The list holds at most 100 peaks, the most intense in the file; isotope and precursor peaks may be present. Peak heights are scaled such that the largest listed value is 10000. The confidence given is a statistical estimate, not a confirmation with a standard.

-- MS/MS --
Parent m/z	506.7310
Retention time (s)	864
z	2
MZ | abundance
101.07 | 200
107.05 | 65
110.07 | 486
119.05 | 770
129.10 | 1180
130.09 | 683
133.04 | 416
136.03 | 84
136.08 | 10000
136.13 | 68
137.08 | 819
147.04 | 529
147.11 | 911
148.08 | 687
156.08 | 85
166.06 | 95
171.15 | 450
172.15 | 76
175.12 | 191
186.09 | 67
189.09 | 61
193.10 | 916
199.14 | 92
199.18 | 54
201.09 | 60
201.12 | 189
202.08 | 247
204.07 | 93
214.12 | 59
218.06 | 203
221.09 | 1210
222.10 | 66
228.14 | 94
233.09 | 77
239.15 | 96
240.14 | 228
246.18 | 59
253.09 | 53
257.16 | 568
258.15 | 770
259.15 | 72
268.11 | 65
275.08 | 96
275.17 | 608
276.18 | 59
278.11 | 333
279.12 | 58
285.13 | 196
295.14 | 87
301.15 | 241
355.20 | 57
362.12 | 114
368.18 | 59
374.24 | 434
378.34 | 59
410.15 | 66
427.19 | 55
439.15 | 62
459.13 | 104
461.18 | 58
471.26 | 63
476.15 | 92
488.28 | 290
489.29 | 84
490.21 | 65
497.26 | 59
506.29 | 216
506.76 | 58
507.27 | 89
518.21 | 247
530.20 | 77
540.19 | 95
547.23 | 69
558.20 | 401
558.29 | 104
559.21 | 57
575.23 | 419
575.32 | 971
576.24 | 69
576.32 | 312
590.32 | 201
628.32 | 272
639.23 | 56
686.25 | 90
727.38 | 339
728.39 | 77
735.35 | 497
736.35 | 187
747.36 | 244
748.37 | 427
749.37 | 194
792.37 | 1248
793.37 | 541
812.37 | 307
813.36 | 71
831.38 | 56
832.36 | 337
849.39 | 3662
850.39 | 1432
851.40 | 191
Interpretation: YGGC(cam)SNVQK
Probability: 0.99
Mods: carbamidomethylation on C4 | Formula: C41H65N13O15S | Mass error: +3.0 ppm | Matched intensity: 76% | Cleavages seen: 8 of 8 | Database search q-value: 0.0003 | Residues whose order the peaks leave open: none
Fragment annotation:
- 147.11: y1 +K
- 275.17: y2 +Q
- 374.24: y3 +V
- 488.28: y4 +N
- 575.32: y5 +S
- 735.35: y6 +C(cam)
- 368.18: y6++
- 792.37: y7 +G
- 849.39: y8 +G
- 221.09: b2 +YG
- 278.11: b3 +G
- 639.23: b6 +C(cam)SN
- 129.10: y1-H2O
- 130.09: y1-NH3
- 257.16: y2-H2O
- 258.15: y2-NH3
- 471.26: y4-NH3
- 558.29: y5-NH3
- 831.38: y8-H2O
- 832.36: y8-NH3
- 193.10: a2
- 202.08: int. SN
- 214.12: int. NV
- 218.06: int. GC(cam)
- 228.14: int. VQ
- 275.08: int. GGC(cam)
- 301.15: int. SNV
- 362.12: int. C(cam)SN
- 461.18: int. C(cam)SNV
- 101.07: immonium Q
- 133.04: immonium C(cam)
- 136.08: immonium Y
- 137.08: immonium Y 13C
- 222.10: b2 13C
- 259.15: y2-NH3 13C
- 276.18: y2 13C
- 279.12: b3 13C
- 489.29: y4 13C
- 576.32: y5 13C
- 736.35: y6 13C
- 793.37: y7 13C
- 850.39: y8 13C
- 851.40: y8 13C2

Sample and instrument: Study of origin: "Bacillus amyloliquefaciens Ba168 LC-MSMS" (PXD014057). Sample organism: Bacillus amyloliquefaciens. Experimental condition: strain: Ba168 (CGMCC 6462); material: culture supernatant proteins; medium: inorganic nitrogen medium (glucose, ammonium sulfate); time: 72 h; extract: ammonium sulfate precipitate, tryptic digest. Proteins were cut into peptides with trypsin. The spectra were recorded on Q Exactive.